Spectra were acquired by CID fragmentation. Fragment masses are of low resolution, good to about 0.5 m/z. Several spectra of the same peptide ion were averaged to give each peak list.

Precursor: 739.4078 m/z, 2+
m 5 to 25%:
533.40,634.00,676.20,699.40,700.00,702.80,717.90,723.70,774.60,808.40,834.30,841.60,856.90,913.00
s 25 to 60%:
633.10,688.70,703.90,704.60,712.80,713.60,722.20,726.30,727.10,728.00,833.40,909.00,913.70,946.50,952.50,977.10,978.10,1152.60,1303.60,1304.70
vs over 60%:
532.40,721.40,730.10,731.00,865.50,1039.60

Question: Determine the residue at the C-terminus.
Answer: Residue: arginine (R).

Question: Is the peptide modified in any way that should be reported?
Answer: Yes, report oxidation on M8.

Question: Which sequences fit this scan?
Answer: VIILSSGM(ox)EPFIR (very high)

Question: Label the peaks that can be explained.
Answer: [(532.40, "y4"), (808.40, "y6"), (865.50, "y7"), (952.50, "y8"), (1039.60, "y9"), (1152.60, "y10"), (946.50, "b9"), (1303.60, "b12"), (533.40, "y4 13C"), (1304.70, "b12 13C")]

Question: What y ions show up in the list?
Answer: y4, y6, y7, y8, y9 and y10.

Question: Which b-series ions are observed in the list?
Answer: b9 and b12.

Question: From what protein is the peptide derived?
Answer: Pdp3-interacting factor 1 (ptf1, Q9P6N2), residues 97 to 109.